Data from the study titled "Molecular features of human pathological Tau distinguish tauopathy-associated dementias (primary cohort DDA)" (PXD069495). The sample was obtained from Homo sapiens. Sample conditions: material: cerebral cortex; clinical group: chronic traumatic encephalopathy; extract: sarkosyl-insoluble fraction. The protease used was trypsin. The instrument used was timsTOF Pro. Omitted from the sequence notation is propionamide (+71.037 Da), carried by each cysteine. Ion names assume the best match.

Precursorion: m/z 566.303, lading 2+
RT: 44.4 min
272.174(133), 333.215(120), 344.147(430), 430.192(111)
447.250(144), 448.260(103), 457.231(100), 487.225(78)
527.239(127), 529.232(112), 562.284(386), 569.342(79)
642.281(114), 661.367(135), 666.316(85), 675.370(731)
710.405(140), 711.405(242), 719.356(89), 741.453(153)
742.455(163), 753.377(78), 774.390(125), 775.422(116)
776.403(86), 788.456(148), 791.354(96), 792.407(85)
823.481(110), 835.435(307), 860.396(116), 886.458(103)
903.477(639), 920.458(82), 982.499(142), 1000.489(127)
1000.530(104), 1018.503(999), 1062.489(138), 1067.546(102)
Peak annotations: 333.215 y3 | 447.250 y4 | 562.284 y5 | 675.370 y6 | 788.456 y7 | 903.477 y8 | 1018.503 y9 | 344.147 b3 | 457.231 b4 | 886.458 y8-NH3 | 1000.489 y9-H2O | 430.192 internal IDNS
ID: IDDLIDNSVK
Match confidence: high
Other possibilities: n/a
Modifications: none
Elemental formula: C48H82N12O19
Matched intensity: 54%
Backbone bonds with an ion: 7 of 9
From protein: Calcium-dependent secretion activator 2 (CADPS2, Q86UW7)
Position in protein: 1111-1120
Taxon: Homo sapiens
Observed mass: 1130.591 Da